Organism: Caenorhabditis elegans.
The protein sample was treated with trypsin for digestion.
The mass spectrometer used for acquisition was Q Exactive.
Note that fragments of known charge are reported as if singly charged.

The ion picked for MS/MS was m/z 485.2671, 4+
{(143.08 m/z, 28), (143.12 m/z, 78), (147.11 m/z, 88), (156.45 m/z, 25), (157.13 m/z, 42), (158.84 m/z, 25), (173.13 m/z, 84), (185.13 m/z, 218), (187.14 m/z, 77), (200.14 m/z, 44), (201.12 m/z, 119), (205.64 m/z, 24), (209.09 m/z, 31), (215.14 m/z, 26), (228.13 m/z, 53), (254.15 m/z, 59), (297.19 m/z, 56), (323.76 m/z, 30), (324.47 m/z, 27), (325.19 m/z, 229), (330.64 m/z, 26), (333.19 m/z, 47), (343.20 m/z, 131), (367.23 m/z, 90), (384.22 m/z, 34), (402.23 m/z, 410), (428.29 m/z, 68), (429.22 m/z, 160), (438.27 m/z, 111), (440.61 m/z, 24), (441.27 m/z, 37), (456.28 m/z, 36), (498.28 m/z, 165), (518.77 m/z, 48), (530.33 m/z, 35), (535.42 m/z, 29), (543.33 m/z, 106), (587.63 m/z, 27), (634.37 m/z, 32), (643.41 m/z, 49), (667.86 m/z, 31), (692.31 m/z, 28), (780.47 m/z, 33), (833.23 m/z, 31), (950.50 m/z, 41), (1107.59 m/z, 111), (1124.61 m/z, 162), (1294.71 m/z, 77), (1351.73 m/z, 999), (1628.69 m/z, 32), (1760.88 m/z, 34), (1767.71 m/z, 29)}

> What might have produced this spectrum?
LAASIMGGLENTHIKPGTK (0.99)

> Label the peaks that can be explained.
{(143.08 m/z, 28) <internal AA>, (143.12 m/z, 78) <unknown>, (147.11 m/z, 88) <y1>, (156.45 m/z, 25) <unknown>, (157.13 m/z, 42) <a2>, (158.84 m/z, 25) <unknown>, (173.13 m/z, 84) <internal SI-CO>, (185.13 m/z, 218) <b2>, (187.14 m/z, 77) <unknown>, (200.14 m/z, 44) <unknown>, (201.12 m/z, 119) <internal SI>, (205.64 m/z, 24) <unknown>, (209.09 m/z, 31) <unknown>, (215.14 m/z, 26) <unknown>, (228.13 m/z, 53) <internal GGL>, (254.15 m/z, 59) <unknown>, (297.19 m/z, 56) <unknown>, (323.76 m/z, 30) <unknown>, (324.47 m/z, 27) <unknown>, (325.19 m/z, 229) <b4-H2O>, (330.64 m/z, 26) <unknown>, (333.19 m/z, 47) <unknown>, (343.20 m/z, 131) <b4>, (367.23 m/z, 90) <unknown>, (384.22 m/z, 34) <unknown>, (402.23 m/z, 410) <y4>, (428.29 m/z, 68) <a5>, (429.22 m/z, 160) <unknown>, (438.27 m/z, 111) <b5-H2O>, (440.61 m/z, 24) <unknown>, (441.27 m/z, 37) <unknown>, (456.28 m/z, 36) <b5>, (498.28 m/z, 165) <y9++>, (518.77 m/z, 48) <unknown>, (530.33 m/z, 35) <y5>, (535.42 m/z, 29) <unknown>, (543.33 m/z, 106) <unknown>, (587.63 m/z, 27) <unknown>, (634.37 m/z, 32) <unknown>, (643.41 m/z, 49) <y6>, (667.86 m/z, 31) <unknown>, (692.31 m/z, 28) <unknown>, (780.47 m/z, 33) <y7>, (833.23 m/z, 31) <unknown>, (950.50 m/z, 41) <unknown>, (1107.59 m/z, 111) <unknown>, (1124.61 m/z, 162) <y10>, (1294.71 m/z, 77) <y12>, (1351.73 m/z, 999) <y13>, (1628.69 m/z, 32) <unknown>, (1760.88 m/z, 34) <unknown>, (1767.71 m/z, 29) <unknown>}

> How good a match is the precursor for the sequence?
Against the calculated m/z of 485.2674, the error is -0.6 ppm.

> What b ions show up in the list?
b2, b4 and b5.

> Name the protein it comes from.
rRNA 2'-O-methyltransferase fibrillarin (fib-1, Q22053), residues 175 to 193.

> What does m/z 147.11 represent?
The peak at m/z 147.11 is y1: the last residue (K), charge 1+.